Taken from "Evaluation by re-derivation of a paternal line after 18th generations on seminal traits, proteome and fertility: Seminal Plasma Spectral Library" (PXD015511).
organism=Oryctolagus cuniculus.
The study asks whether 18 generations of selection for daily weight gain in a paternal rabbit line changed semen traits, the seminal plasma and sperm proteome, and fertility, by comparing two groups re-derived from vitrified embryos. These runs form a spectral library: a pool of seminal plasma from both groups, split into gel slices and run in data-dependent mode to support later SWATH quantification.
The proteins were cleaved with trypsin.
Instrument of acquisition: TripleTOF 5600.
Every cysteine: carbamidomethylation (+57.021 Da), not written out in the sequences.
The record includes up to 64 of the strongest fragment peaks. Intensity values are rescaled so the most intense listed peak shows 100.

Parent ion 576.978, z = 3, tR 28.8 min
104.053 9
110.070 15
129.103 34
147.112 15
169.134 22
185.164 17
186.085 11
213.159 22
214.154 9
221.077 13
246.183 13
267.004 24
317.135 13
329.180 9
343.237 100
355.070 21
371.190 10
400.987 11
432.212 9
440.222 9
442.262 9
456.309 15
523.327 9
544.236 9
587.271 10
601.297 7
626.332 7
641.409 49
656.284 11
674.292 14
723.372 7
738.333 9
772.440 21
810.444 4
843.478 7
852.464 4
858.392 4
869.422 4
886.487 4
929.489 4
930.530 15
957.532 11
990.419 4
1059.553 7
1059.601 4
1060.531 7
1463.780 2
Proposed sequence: VLAKEEESAMGQIPVK (99%)
Modifications: none
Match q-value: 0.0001
From protein: Uncharacterized protein (U3KPB9)
Location: 551-566
Species: Oryctolagus cuniculus
Stretches of unproven order: V1-L2, K4-E6, E7-S8, G11-I13
Labelled peaks: immonium M at 104.053 | y1-18 at 129.103 | y1 at 147.112 | a2 at 185.164 | b2 at 213.159 | y2 at 246.183 | int. AKE at 329.180 | y3 at 343.237 | b5-18 at 523.327 | y6 at 641.409 | y13(2+) at 723.372 | y7 at 772.440 | y8 at 843.478 | b8-17 at 869.422 | y10 at 1059.553